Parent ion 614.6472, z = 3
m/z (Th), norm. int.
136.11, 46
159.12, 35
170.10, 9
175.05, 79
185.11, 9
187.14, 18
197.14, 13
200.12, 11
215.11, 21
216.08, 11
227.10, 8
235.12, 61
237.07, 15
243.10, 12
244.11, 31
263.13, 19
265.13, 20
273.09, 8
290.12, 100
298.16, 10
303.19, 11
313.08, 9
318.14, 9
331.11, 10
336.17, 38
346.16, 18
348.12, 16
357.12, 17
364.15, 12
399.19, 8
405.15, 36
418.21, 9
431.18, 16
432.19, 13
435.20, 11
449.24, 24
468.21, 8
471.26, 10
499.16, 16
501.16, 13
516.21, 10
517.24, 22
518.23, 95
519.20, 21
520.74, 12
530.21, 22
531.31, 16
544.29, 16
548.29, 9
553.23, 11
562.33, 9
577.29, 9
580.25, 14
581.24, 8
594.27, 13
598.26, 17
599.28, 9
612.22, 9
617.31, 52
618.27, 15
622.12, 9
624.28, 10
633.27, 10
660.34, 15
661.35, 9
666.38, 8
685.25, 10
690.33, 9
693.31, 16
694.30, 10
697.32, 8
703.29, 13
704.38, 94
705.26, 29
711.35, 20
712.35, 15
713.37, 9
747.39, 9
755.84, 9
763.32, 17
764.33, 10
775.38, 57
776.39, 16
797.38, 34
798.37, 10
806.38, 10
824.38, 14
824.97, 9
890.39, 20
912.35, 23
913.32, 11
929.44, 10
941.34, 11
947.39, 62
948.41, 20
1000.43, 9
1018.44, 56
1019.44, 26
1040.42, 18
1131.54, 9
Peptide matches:
* YVTYALLAGDASVLN[Deamidated]DR, probability 99%
PTMs: deamidation on N15
Chemical formula: C82H128N20O28
Calculated mass: 1840.9207 Da
Matched intensity: 54%
Bonds covered: 14 of 16
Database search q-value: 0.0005
Species: Trichodesmium erythraeum
Neutral mass: 1840.920 Da
Order not shown by the fragments: Y1-V2, Y4-A5
Ions assigned:
ion	m/z
y2+	290.12
y4+	518.23
y6+	704.38
y1+	175.05
y9+	947.39
a2+	235.12
y7+	775.38
y10+	1018.44
y5+	617.31
imm. Y	136.11
a3+	336.17
y3+	405.15
y6+ 13C	705.26
y10+ 13C	1019.44
y4+ 13C	519.20
y8+	890.39
y9+ 13C	948.41
b6+	711.35
b2+	263.13
b3-H2O+	346.16
b5+	598.26
y7+ 13C	776.39
b6-H2O+	693.31
y5+ 13C	618.27
b7+	824.38
b5-H2O+	580.25
b3+	364.15
b7-H2O+	806.38
y11+	1131.54
y2-NH3+	273.09

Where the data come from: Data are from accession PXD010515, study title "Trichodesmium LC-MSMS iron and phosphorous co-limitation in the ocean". Species: Trichodesmium erythraeum IMS101. Sample details: strain: IMS101. Peptides were produced with trypsin as the protease. The instrument used was Orbitrap Fusion. Fragment m/z values are accurate only to about 0.5.